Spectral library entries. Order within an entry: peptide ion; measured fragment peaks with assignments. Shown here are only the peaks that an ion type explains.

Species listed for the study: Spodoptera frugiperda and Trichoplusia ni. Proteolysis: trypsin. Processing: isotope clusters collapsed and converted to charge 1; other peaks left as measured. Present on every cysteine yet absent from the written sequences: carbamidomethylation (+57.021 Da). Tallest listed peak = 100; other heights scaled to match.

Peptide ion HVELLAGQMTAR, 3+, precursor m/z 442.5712
734.363,3 = y7;663.325,3 = y6;606.306,3 = y5;592.353,5 = b5;479.259,9 = b4
478.246,6 = y4;366.178,3 = b3;348.168,2 = b3-H2O;347.201,4 = y3;246.157,8 = y2
240.135,1 = b4++;237.135,1 = b2;229.130,6 = y2-NH3;175.119,100 = y1;158.093,6 = y1-NH3
157.108,6 = y1-H2O
Assignment confidence: 99%

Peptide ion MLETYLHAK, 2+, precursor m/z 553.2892
974.532,33 = y8;861.447,92 = y7;843.439,28 = y7-H2O;732.404,37 = y6;631.357,15 = y5
487.770,6 = y8++;485.251,2 = internal YLHA;468.297,9 = y4;374.173,4 = b3;355.209,26 = y3
337.200,2 = y3-H2O;245.132,22 = b2;243.135,7 = internal LE;217.137,100 = a2;215.139,6 = internal LE-CO
209.104,6 = internal HA;147.113,7 = y1;136.076,7 = Y immonium;130.086,3 = y1-NH3;129.102,3 = y1-H2O
Assignment confidence: 99%